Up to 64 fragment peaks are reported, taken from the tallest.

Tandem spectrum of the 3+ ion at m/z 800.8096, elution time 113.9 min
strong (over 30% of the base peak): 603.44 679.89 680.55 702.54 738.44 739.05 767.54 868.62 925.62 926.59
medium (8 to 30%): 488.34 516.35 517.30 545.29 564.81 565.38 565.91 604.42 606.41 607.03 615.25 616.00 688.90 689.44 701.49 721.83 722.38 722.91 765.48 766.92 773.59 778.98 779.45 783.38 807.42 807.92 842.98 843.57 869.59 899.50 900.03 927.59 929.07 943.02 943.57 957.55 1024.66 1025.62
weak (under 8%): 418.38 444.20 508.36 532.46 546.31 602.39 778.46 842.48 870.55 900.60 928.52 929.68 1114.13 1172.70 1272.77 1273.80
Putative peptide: [TMTpro]-TPLEAAQITFVGPLLGSLIR
Reliability: 90%
Alternatives: none
Formula: C105[13C]7H187N25[15N]2O30
Calculated monoisotopic mass: 2399.4113 Da
Cleavages seen: 7 of 19
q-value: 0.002
From protein: Nitrate/nitrite transporter (KY5_3115c, A0A291Q9I2)
Protein's organism: Streptomyces formicae
Neutral mass: 2399.407 Da
Order not shown by the fragments: T1-Q7, T9-F10, P13-L15, S17-R20
What each peak is:
488.34,y4
508.36,b7(2+)
545.29,y5
546.31,y5+i
679.89,b10-H2O(2+)
688.90,b10(2+)
738.44,b11(2+)
766.92,b12(2+)
868.62,y8
869.59,y8+i
925.62,y9
957.55,b16(2+)
1024.66,y10
1272.77,y12
1273.80,y12+i

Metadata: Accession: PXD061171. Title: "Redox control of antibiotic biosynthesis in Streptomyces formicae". The sample originates from Streptomyces formicae. Conditions of this sample: material: whole-cell biomass; medium: SFM agar; time: 5 days growth. Proteins were digested with trypsin. The spectra come from Orbitrap Eclipse, and fragmentation was by CID. Fragments were measured at unit resolution, so match them within 0.5 m/z.